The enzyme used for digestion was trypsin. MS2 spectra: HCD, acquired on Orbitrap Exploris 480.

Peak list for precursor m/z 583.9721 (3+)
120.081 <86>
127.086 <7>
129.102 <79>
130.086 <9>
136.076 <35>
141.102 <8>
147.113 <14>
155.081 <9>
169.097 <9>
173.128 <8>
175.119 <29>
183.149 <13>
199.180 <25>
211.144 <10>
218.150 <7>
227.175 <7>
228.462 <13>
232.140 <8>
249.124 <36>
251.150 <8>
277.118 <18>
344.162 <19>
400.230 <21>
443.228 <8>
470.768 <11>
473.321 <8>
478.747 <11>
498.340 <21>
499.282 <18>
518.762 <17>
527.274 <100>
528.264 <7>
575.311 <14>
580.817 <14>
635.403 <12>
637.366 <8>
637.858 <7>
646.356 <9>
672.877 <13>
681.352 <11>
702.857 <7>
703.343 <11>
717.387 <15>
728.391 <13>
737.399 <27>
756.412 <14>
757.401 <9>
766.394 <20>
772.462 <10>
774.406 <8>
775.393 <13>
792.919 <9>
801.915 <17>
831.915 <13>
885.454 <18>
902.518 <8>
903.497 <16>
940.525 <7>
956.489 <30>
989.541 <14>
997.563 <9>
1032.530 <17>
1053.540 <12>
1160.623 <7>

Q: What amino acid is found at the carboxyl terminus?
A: Arginine, symbol R.

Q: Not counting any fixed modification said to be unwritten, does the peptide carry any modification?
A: No, there is none to report.

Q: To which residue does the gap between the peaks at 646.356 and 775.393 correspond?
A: The match is glutamate (E): gap 129.037, residue mass 129.043.

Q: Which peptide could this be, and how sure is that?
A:
#1 FEEALKEKEEQLTR 0.99

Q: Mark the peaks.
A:
mz,ion
120.081,Imm-F
175.119,y_1
249.124,a_2
277.118,b_2
580.817,y_9(2+)
646.356,y_5
672.877,y_11(2+)
728.391,y_12-H2O(2+)
737.399,y_12(2+)
775.393,y_6
792.919,y_13-H2O(2+)
801.915,y_13(2+)
903.497,y_7
1032.530,y_8
1160.623,y_9

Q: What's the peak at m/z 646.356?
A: m/z 646.356 is due to y_5, that is, the last 5 residues (EQLTR), charge 1+.

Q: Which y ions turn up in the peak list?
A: y1, y5, y6, y7, y8, y9, y11, y12 and y13.

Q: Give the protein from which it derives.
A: Centrosomal protein of 112 kDa (CEP112, Q8N8E3), residues 574 to 587.